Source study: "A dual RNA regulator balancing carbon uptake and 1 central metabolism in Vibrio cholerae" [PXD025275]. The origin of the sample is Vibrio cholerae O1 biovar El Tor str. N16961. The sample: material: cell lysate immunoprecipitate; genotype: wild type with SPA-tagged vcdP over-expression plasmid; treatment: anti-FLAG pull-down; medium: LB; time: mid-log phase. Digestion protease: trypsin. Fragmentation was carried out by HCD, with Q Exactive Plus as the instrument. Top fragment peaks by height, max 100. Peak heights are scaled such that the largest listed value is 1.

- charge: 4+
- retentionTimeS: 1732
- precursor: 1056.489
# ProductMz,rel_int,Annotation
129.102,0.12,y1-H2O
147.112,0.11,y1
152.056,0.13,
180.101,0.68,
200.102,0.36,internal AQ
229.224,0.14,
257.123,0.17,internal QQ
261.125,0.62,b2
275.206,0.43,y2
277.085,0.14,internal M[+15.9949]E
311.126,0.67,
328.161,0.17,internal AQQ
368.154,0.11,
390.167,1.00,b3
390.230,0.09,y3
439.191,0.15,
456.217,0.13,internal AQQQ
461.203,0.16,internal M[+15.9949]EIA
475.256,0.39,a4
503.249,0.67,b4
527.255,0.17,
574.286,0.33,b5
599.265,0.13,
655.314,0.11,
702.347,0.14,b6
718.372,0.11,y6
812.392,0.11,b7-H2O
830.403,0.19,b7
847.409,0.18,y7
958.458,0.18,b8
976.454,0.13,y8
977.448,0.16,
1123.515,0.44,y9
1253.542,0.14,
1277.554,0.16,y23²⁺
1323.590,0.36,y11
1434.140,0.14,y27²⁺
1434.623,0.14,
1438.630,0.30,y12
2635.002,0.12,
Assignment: LM[+15.9949]EIAQQQAQAQGANAGQSSAKEDDVVDAEFEEVNDDKK (very likely, 90%)
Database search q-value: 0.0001
Protein: Chaperone protein DnaK (dnaK, O34241)
Species: Vibrio cholerae
Neutral mass: 4221.927 Da
Residues whose order the peaks leave open: L1-M2, A9-Q12, G13-A16, G17-V27, A29-E30, V34-D36